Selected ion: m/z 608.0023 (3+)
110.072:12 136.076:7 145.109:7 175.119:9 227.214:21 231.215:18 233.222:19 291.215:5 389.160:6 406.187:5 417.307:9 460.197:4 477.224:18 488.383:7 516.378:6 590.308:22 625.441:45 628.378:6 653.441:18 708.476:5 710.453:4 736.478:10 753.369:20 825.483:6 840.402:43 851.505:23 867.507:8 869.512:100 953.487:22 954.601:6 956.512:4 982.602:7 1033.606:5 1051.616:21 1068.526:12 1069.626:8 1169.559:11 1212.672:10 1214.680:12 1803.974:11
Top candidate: (itraq4)-K(itraq4)VHTDISYLAC(cam)AR (high, 99%)
Chemical formula: C74[13C]6H132N22[15N]2O22S | Monoisotopic mass: 1820.9811 Da | Share of listed intensity explained: 79% | Order not fixed by the main ion series: C11-A12
Fragment ions:
ion	m/z
b5	869.512
a3	625.441
y7	840.402
b5-H2O	851.505
y5	590.308
y8	953.487
b7-H2O	1051.616
y6	753.369
b3	653.441
y4	477.224
b8-H2O	1214.680
y9	1068.526
imm H	110.072
y10	1169.559
b4-H2O	736.478
b1	417.307
y1	175.119
b7	1069.626
a2	488.383
b6	982.602
imm Y	136.076
whole tag	145.109
y3-NH3	389.160
b2	516.378
a6	954.601
y3	406.187
y4-NH3	460.197

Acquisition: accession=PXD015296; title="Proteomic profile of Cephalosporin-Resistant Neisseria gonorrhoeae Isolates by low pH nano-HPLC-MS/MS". The origin of the sample is Neisseria gonorrhoeae. The study compares the whole-cell proteomes of three extended-spectrum cephalosporin-resistant Neisseria gonorrhoeae clinical isolates with the susceptible reference strain ATCC 49226 to explore resistance mechanisms. All four strains were labelled with iTRAQ 4plex, mixed, and fractionated by high-pH reversed-phase chromatography before low-pH nano-LC-MS/MS. Conditions of this sample: material: cells; medium: GC agar; time: 20 h growth; extract: whole-cell lysate, tryptic peptides; itraq channels: reference strain ATCC 49226 (114) and three cephalosporin-resistant clinical isolates (115, 116, 117). Cleavage enzyme: trypsin. Instrument of acquisition: Q Exactive.